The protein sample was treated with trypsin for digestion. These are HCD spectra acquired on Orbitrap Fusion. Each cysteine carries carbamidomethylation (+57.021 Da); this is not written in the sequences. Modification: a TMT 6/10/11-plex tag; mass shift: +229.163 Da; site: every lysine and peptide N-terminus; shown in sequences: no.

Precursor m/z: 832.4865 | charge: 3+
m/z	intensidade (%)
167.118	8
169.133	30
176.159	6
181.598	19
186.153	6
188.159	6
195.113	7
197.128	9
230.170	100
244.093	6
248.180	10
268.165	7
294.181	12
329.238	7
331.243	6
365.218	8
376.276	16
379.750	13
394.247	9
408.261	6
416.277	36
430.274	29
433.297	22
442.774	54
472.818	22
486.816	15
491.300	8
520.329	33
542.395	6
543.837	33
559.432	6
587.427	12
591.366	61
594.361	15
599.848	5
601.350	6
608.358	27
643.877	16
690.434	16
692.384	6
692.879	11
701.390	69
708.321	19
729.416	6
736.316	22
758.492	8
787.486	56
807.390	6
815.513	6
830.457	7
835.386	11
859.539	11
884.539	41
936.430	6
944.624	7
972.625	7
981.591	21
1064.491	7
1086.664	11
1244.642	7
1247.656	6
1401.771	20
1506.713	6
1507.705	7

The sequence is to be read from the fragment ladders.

The neutral mass is 2494.438 Da for the 3+ precursor at m/z 832.4865.

y series, read from the C-terminus, starting from water plus a proton (19.018):
y1 376.276: +357.258 = K(+229.16)
y2 433.297: +57.021 = G
y3 520.329: +87.032 = S
y4 591.366: +71.037 = A
y5 690.434: +99.068 = V
y6 787.486: +97.052 = P
y7 884.539: +97.053 = P
y8 981.591: +97.052 = P
The last y ion falls 1513.85 short of MH+, which corresponds to an unresolved gap

We read the b series from the N-terminus, starting from a proton (1.007):
b1 587.427: +586.420 = K(+229.16) with the terminal +229.16
b3 758.492: +171.065 = a gap that may be G + N (this step gives no order)
b4 859.539: +101.047 = T
b5 972.625: +113.086 = L/I
b6 1086.664: +114.039 = N
b(n) 1401.771: +315.107 = a gap that may be E + W (this step gives no order)

Between the cleavages of b 1401.771 and y 981.591, by the precursor mass: 113.09 = L/I

That gives K[gap 171.065]TLN[gap 315.107]LPPPVASGK; these steps do not settle the rest. Each L may be isoleucine.

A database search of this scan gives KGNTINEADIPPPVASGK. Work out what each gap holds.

171.065: GN, 171.064 by calculation
315.107: EAD, 315.107 by calculation
The peptide's calculated mass is 2494.436 Da.

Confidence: 99%
Fragment matches:
| m/z | ion |
|---|---|
| 376.276 | y_1 |
| 433.297 | y_2 |
| 520.329 | y_3 |
| 591.366 | y_4 |
| 690.434 | y_5 |
| 787.486 | y_6 |
| 394.247 | y_6^2 |
| 884.539 | y_7 |
| 442.774 | y_7^2 |
| 981.591 | y_8 |
| 491.300 | y_8^2 |
| 587.427 | b_1 |
| 758.492 | b_3 |
| 379.750 | b_3^2 |
| 859.539 | b_4 |
| 430.274 | b_4^2 |
| 972.625 | b_5 |
| 486.816 | b_5^2 |
| 1086.664 | b_6 |
| 543.837 | b_6^2 |
| 608.358 | b_7^2 |
| 643.877 | b_8^2 |
| 1401.771 | b_9 |
| 701.390 | b_9^2 |
| 599.848 | b_7-NH3^2 |
| 692.384 | b_9-H2O^2 |
| 692.879 | b_9-NH3^2 |
| 559.432 | a_1 |
| 944.624 | a_5 |
| 167.118 | PP-CO internal |
| 169.133 | PV-CO internal |
| 195.113 | PP internal |
| 197.128 | PV internal |
| 244.093 | NE internal |
| 268.165 | PVA internal |
| 294.181 | PPV internal |
| 365.218 | PPVA internal |
| 230.170 | whole tag |